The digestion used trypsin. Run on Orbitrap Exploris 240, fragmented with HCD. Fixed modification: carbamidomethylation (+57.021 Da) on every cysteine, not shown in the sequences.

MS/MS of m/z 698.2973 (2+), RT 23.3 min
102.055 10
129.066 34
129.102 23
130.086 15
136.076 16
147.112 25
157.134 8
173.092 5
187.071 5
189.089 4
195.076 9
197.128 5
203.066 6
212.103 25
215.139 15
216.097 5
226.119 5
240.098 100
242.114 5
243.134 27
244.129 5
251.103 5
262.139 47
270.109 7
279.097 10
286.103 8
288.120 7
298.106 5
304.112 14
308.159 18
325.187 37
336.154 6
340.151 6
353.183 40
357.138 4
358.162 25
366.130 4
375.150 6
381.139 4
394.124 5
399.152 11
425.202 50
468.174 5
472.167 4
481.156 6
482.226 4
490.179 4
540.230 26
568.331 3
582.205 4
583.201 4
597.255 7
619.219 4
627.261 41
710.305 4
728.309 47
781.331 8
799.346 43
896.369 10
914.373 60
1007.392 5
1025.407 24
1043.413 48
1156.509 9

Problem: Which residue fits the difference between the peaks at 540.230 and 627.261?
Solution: Observed 87.031, residue mass 87.032, matched to serine (S).

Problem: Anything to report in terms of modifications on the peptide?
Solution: Yep: cyclisation to pyroglutamate on the N-terminus.

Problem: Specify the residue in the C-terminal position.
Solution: Lysine, symbol K.

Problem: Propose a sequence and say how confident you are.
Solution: [Gln->pyro-Glu]-QQIEDATSDYDK
Assignment confidence: confident, 99%

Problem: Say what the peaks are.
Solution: 147.112 y1 | 262.139 y2 | 425.202 y3 | 540.230 y4 | 627.261 y5 | 728.309 y6 | 799.346 y7 | 914.373 y8 | 1043.413 y9 | 1156.509 y10 | 240.098 b2 | 353.183 b3 | 482.226 b4 | 597.255 b5 | 129.102 y1-H2O | 130.086 y1-NH3 | 244.129 y2-H2O | 710.305 y6-H2O | 781.331 y7-H2O | 896.369 y8-H2O | 1025.407 y9-H2O | 336.154 b3-NH3 | 212.103 a2 | 325.187 a3 | 173.092 int AT | 187.071 int DA | 189.089 int TS | 203.066 int SD | 215.139 int IE-CO | 243.134 int IE | 251.103 int DY-CO | 270.109 int DAT-H2O | 279.097 int DY | 286.103 int TSD-H2O | 288.120 int DAT | 304.112 int TSD | 340.151 int IED-H2O | 358.162 int IED | 366.130 int SDY | 375.150 int DATS | 394.124 int DYD | 481.156 int SDYD | 102.055 immonium E | 136.076 immonium Y

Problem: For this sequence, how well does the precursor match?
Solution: The calculated m/z comes out at 698.2992, for an error of -2.7 ppm.

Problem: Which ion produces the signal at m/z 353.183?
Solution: At m/z 353.183 the ion is b3, which denotes the first 3 residues (QQI), charge 1+.

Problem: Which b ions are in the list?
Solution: b2, b3, b4 and b5.

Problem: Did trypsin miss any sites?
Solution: Zero missed sites.